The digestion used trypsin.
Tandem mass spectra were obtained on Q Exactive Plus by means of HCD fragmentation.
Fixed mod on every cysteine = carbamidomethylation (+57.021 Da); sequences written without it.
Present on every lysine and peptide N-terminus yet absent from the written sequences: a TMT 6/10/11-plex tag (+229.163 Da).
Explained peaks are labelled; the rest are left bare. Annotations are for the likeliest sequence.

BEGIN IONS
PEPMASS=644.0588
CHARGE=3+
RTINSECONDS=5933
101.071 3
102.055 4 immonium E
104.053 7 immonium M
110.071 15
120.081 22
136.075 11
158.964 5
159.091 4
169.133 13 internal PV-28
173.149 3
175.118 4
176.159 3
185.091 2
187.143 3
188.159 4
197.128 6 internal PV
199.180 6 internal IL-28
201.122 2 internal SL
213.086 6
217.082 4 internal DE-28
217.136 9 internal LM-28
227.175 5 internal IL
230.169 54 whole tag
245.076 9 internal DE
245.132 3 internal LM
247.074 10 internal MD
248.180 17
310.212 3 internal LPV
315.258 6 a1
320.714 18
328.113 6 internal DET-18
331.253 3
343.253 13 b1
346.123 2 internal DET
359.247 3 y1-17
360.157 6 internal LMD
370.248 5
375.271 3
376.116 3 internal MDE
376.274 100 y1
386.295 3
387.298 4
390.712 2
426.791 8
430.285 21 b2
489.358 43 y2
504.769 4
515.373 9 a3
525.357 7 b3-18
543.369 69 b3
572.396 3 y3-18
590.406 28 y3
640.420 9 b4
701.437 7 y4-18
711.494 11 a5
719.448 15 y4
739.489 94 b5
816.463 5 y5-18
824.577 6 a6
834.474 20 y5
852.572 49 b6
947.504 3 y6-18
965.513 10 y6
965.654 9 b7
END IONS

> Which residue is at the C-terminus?
That is lysine (K).

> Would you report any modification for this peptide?
Nope.

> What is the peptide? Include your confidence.
ISLPVILMDETLK
Match probability: 99%
Other candidates: none close

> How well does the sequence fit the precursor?
With a calculated m/z of 644.0615, the error comes to -4.2 ppm.